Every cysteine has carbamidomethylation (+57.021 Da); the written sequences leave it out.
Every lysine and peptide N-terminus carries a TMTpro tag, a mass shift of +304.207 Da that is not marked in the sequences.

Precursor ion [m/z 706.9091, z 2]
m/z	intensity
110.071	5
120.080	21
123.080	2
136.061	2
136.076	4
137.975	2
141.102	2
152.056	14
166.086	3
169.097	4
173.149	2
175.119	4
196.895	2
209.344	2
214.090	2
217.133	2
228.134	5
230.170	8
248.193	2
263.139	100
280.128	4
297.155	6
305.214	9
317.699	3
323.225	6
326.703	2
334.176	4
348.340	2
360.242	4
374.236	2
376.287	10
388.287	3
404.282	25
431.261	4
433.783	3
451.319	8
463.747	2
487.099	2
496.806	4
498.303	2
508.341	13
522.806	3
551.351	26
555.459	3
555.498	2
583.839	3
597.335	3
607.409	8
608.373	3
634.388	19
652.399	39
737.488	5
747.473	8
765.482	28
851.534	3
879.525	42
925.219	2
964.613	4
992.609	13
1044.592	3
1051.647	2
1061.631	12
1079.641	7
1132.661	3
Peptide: VFTLNLSAPF
Confidence: firm, 99%
Modifications: only the fixed ones
Chemical formula: C62[13C]7H106N12[15N]2O17
Monoisotopic mass: 1411.8036 Da
Matched intensity: 72%
Protein's organism: Mus musculus
Measured neutral mass: 1411.804 Da
Peptide ends: one end was not made by the enzyme
Marked peaks:
120.080,imm(F)
141.102,internal AP-CO
166.086,y1
169.097,internal AP
228.134,internal LN
263.139,y2
305.214,intact tag
334.176,y3
376.287,a1
404.282,b1
551.351,b2
634.388,b3-H2O
652.399,b3
737.488,a4
747.473,b4-H2O
765.482,b4
851.534,a5
879.525,b5
964.613,a6
992.609,b6
1051.647,a7
1061.631,b7-H2O
1079.641,b7
1132.661,b8-H2O

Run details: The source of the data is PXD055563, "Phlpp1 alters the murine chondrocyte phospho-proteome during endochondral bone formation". Material from Mus musculus was analysed. The sample: material: chondrocytes; extract: phosphopeptide enriched (Fe-NTA); fraction: 11. Digestion was done with trypsin. Mass spectrometer used: Orbitrap Fusion Lumos.